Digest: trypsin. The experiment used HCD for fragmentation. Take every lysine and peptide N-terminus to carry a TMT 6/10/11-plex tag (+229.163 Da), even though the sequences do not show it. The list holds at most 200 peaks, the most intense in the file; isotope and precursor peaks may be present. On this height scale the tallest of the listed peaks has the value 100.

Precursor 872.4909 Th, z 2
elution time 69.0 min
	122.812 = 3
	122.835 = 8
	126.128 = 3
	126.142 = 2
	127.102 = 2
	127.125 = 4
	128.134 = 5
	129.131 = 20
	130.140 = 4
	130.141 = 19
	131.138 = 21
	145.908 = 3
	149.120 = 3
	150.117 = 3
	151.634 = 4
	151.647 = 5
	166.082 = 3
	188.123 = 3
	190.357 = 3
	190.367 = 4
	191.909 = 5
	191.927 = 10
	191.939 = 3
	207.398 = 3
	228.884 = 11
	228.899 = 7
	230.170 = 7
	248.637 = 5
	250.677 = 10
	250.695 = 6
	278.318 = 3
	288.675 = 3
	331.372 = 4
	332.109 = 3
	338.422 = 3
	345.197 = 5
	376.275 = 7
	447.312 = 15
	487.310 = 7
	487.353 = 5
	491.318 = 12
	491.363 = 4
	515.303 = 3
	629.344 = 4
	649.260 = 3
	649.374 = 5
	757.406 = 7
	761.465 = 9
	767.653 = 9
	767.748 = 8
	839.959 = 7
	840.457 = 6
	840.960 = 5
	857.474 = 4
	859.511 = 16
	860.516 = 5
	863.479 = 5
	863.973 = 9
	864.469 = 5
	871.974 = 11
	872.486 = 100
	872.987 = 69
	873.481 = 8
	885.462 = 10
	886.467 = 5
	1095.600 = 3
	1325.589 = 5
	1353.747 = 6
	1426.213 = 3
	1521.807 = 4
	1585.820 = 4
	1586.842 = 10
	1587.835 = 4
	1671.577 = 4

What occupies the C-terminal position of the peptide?
The residue is lysine (K).

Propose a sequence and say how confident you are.
N(deam)GLNQQPISDAK [0.99]

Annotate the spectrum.
126.128: reporter ion, 127.125: reporter ion, 128.134: reporter ion, 129.131: reporter ion, 130.140: reporter ion, 130.141: reporter ion, 131.138: reporter ion, 230.170: intact tag, 345.197: b1, 376.275: y1, 447.312: y2, 487.310: a3, 515.303: b3, 629.344: b4, 649.374: y4, 757.406: b5, 857.474: a6, 859.511: y6, 860.516: y6 13C, 863.479: parent-H2O++, 863.973: parent-NH3++, 864.469: parent-NH3++ 13C, 872.486: parent++, 872.987: parent++ 13C, 873.481: parent++ 13C2, 885.462: b6, 886.467: b6 13C, 1095.600: b8

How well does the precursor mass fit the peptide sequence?
Compared with the calculated m/z (872.4857), the error amounts to +6.0 ppm.

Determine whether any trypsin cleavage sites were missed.
No missed cleavages.

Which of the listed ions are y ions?
y1, y2, y4 and y6.

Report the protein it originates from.
Malolactic enzyme (HWN39_02850, A0A7Y7QE84), residues 519 to 530 (not unique: other genes encoding it, 2).